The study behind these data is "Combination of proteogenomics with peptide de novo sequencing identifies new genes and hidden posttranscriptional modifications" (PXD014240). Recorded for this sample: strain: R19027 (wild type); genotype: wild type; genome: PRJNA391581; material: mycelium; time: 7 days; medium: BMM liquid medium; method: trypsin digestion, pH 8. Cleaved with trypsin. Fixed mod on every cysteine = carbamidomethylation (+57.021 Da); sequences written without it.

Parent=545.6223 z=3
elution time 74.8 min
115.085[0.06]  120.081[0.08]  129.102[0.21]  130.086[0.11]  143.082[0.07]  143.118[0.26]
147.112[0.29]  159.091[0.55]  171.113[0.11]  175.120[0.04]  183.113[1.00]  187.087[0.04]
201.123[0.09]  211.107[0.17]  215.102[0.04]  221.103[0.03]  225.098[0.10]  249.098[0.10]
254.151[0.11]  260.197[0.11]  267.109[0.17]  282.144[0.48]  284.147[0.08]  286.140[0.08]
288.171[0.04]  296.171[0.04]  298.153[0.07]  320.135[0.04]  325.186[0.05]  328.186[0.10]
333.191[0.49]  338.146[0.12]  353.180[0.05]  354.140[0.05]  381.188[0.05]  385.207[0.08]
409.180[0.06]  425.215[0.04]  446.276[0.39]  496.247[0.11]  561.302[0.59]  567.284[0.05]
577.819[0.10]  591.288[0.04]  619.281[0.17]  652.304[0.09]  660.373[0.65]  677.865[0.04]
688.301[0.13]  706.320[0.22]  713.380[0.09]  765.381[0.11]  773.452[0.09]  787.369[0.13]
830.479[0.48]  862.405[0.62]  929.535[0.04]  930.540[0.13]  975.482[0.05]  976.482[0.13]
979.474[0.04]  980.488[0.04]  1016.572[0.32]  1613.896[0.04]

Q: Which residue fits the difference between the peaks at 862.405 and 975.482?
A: The residue matching the gap of 113.077 is leucine or isoleucine (L/I), residue mass 113.084.

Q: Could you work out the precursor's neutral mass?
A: By the relation M = (m/z − 1.00728) × 3, M is 1633.845 Da.

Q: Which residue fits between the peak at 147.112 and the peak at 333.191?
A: The gap comes to 186.079. The residue that fits is tryptophan (W), residue mass 186.079.

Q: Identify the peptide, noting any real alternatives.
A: {"(pyro)-QVAAEHSVGLVDLWK": 0.99}

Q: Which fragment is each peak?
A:
m/z 147.112: y1
m/z 333.191: y2
m/z 446.276: y3
m/z 561.302: y4
m/z 660.373: y5
m/z 773.452: y6
m/z 830.479: y7
m/z 929.535: y8
m/z 1016.572: y9
m/z 211.107: b2
m/z 282.144: b3
m/z 353.180: b4
m/z 619.281: b6
m/z 706.320: b7
m/z 862.405: b9
m/z 975.482: b10
m/z 129.102: y1-H2O
m/z 130.086: y1-NH3
m/z 688.301: b7-H2O
m/z 787.369: b8-H2O
m/z 183.113: a2
m/z 254.151: a3
m/z 325.186: a4
m/z 591.288: a6
m/z 115.085: int AA-CO
m/z 143.082: int AA
m/z 143.118: int VA-CO
m/z 171.113: int VA
m/z 215.102: int VD
m/z 225.098: int HS
m/z 249.098: int EH-H2O
m/z 267.109: int EH
m/z 320.135: int AEH-H2O
m/z 328.186: int LVD
m/z 338.146: int AEH
m/z 354.140: int EHS
m/z 381.188: int HSVG
m/z 385.207: int GLVD
m/z 409.180: int AAEH
m/z 159.091: immonium W

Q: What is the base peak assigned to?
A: m/z 183.113 is labelled a2, which refers to the first 2 residues (QV), charge 1+, minus CO.